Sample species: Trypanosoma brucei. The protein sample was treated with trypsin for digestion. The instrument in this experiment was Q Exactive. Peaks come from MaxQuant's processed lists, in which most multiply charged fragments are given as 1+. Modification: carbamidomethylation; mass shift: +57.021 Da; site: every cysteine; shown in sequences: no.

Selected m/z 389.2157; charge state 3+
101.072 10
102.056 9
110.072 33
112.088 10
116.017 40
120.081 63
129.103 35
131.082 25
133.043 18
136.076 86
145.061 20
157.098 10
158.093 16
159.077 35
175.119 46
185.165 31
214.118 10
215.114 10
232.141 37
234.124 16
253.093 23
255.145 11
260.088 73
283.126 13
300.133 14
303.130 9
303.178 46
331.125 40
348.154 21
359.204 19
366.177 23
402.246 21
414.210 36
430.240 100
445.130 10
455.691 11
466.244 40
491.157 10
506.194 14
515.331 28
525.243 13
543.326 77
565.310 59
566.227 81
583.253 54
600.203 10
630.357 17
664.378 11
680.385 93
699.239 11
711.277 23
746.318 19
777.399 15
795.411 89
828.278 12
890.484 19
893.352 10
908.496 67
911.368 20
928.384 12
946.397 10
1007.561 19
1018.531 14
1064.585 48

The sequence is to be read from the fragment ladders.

The precursor's neutral mass is 1164.625 Da, given m/z 389.2157 and charge 3+.

Reading from the C-terminal end, the y series starts at water plus a proton (19.018):
y1 175.119: +156.101 = R
y3 359.204: +184.085 = a gap (could be P + S, in either order)
y4 430.240: +71.036 = A
y5 543.326: +113.086 = L/I
y6 680.385: +137.059 = H
y7 795.411: +115.026 = D
y8 908.496: +113.085 = L/I
y9 1007.561: +99.065 = V
y10 1064.585: +57.024 = G
What is left from the last y ion to MH+: 101.05 = T

Reading, N- to C-terminus: TGVLDHLA[gap 184.085]R (unresolved stretches are given as masses). Any L could be I.

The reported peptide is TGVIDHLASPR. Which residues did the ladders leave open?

184.085 Da is SP, whose residues add up to 184.085.
The peptide's calculated mass is 1164.625 Da.

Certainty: 99%
What each peak is:
175.119	y1
359.204	y3
430.240	y4
543.326	y5
680.385	y6
795.411	y7
908.496	y8
1007.561	y9
1064.585	y10
159.077	b2
158.093	y1-NH3
255.145	y2-NH3
777.399	y7-H2O
890.484	y8-H2O
131.082	a2
366.177	internal IDH
110.072	H immonium
112.088	R-NH3 immonium